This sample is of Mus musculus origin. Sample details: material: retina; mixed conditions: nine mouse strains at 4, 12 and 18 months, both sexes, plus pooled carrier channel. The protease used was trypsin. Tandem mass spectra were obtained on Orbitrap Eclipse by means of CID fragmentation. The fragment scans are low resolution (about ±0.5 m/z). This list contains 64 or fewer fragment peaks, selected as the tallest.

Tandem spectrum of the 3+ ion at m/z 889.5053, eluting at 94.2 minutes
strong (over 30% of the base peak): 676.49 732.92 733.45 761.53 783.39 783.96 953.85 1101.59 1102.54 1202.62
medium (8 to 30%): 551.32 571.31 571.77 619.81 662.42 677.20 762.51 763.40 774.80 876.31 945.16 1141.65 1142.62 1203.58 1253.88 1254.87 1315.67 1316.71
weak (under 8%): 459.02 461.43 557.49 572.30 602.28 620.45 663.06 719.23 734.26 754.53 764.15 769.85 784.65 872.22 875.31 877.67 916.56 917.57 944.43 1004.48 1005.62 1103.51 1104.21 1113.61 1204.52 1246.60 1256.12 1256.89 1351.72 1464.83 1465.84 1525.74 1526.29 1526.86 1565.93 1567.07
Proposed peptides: {"[TMTpro]-RPGTLSPQPLLTPQDPAALSFR": "high"}
Mods: a TMTpro tag on the N-terminus
Formula: C114[13C]7H197N31[15N]2O34
Calculated mass: 2665.4876 Da
Error: +2.4 ppm
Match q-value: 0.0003
Organism: Mus musculus
Peak annotations:
  459.02 b6^2
  461.43 b1
  551.32 y10^2
  571.31 b8^2
  602.28 y11^2
  619.81 b9^2
  676.49 b10^2
  732.92 b11^2
  754.53 y14-18^2
  761.53 y7
  762.51 y7 13C
  774.80 b12-18^2 or b12-17^2
  783.39 b12^2
  876.31 y8 or y16^2
  916.56 b6
  917.57 b6 13C
  953.85 b15^2
  1004.48 y9
  1101.59 y10
  1102.54 y10 13C
  1141.65 b8
  1142.62 b8 13C
  1202.62 y11
  1203.58 y11 13C
  1246.60 b21^2
  1315.67 y12
  1316.71 y12 13C
  1351.72 b10
  1464.83 b11
  1465.84 b11 13C
  1525.74 y14
  1565.93 b12
  1567.07 b12 13C